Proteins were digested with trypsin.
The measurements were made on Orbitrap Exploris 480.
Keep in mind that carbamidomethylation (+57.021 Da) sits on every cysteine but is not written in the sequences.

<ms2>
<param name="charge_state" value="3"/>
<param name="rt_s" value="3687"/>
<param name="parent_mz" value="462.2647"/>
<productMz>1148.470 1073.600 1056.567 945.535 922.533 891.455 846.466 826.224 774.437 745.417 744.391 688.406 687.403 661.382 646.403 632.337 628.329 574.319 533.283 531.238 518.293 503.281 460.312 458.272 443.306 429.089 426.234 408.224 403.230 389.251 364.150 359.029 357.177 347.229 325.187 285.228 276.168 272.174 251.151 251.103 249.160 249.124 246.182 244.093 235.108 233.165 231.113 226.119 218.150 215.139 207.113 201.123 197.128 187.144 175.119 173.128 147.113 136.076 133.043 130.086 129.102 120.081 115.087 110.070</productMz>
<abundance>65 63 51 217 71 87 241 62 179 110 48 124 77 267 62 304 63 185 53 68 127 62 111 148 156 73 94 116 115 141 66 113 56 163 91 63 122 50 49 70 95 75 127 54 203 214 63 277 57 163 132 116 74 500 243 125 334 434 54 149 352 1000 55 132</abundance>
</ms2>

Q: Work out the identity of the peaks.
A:
  175.119 y1
  187.144 a2
  197.128 b2-H2O
  215.139 b2
  276.168 y2
  325.187 internal PQV
  357.177 internal LNE
  389.251 y3
  426.234 internal PQVT
  518.293 y4
  632.337 y5
  745.417 y6
  846.466 y7
  945.535 y8
  1056.567 y9-NH3
  1073.600 y9

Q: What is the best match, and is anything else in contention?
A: TLPQVTLNEITR
Posterior probability: 99%

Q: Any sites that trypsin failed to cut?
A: Missed sites: 0.

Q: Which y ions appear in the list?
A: y1, y2, y3, y4, y5, y6, y7, y8 and y9.